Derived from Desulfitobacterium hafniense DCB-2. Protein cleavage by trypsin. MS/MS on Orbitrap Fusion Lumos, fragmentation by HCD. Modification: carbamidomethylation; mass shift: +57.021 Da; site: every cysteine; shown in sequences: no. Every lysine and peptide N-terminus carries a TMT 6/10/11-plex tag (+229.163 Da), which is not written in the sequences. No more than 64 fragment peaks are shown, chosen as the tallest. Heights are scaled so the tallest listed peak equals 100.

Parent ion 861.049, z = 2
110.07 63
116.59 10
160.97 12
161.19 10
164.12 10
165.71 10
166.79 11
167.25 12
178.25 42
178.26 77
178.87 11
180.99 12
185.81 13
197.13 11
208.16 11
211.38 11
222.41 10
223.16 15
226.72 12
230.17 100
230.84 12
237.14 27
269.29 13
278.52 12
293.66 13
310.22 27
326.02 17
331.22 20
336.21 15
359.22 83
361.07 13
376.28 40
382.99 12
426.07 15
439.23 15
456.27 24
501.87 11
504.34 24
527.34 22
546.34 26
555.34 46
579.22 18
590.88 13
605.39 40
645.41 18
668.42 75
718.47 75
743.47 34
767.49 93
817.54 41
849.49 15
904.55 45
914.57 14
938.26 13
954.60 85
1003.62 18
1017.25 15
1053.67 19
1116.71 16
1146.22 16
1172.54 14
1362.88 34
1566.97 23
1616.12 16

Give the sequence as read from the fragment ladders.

Neutral mass 1720.083 Da (precursor m/z 861.049, 2+).

Series: y; read from: C-terminus; start: water plus a proton (19.018):
y1 376.28: +357.26 = K(+229.16)
y2 504.34: +128.06 = Q
y3 605.39: +101.05 = T
y4 718.47: +113.08 = L/I
y5 817.54: +99.07 = V
y6 954.60: +137.06 = H
y7 1053.67: +99.07 = V
y 1362.88: +309.21 = a gap that this step does not resolve
From: last y ion; to: whole peptide (MH+); difference: 358.21 = E with the terminal +229.16

The b series goes from the N-terminus, and its starting value is a proton (1.007):
b1 359.22: +358.21 = E with the terminal +229.16
b2 456.27: +97.05 = P
b3 555.34: +99.07 = V
b4 668.42: +113.08 = L/I
b5 767.49: +99.07 = V
b6 904.55: +137.06 = H
b7 1003.62: +99.07 = V
b8 1116.71: +113.09 = L/I
Whole peptide (MH+, less water) minus the last b ion: 586.37 = a gap that this step does not resolve

The matched peptide is EPVLVHVLTQK, calculated mass 1720.065 Da. Note that the steps do not separate L from I.

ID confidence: very high, 99%
Assigned peaks: immonium H 110.07 | int PV 197.13 | intact tag 230.17 | int VH 237.14 | int PVL 310.22 | a1 331.22 | int VHV 336.21 | b1 359.22 | y1 376.28 | b2 456.27 | y2 504.34 | y7²⁺ 527.34 | int PVLVH 546.34 | b3 555.34 | y3 605.39 | int PVLVHV 645.41 | b4 668.42 | y4 718.47 | b5 767.49 | y5 817.54 | b6 904.55 | y6 954.60 | b7 1003.62 | y7 1053.67 | b8 1116.71 | y10 1362.88